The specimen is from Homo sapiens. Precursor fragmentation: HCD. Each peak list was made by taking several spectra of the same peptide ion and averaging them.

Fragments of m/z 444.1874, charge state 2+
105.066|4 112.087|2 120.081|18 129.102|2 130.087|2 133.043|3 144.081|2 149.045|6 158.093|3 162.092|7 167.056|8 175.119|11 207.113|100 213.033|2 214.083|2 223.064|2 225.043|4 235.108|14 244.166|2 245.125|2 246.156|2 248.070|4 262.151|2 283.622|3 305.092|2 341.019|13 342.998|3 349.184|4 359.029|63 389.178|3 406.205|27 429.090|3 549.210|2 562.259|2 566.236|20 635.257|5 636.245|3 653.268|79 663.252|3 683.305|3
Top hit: SFSC(+57.02)GSSR
Conf.: near certain, 99%
Molecular formula: C34H54N12O14S | Calculated monoisotopic mass: 886.3603 Da | Explained intensity: 69% | Bonds covered: 6 of 7 | Protein: Keratin, type II cuticular Hb5 (KRT85, P78386) | Position in protein: 495-502 | Protein's organism: Homo sapiens
Marked peaks: {"y1": 175.12, "y2": 262.15, "y3": 349.18, "y4": 406.21, "y5": 566.24, "y5++": 283.62, "y6": 653.27, "b2": 235.11, "y1-NH3": 158.09, "y2-NH3": 245.13, "y4-NH3": 389.18, "y5-NH3": 549.21, "y6-H2O": 635.26, "y6-NH3": 636.25, "a2": 207.11, "internal SC(+57.02)": 248.07, "internal SC(+57.02)G": 305.09, "immonium R-NH3": 112.09, "immonium F": 120.08, "immonium C(cam)": 133.04}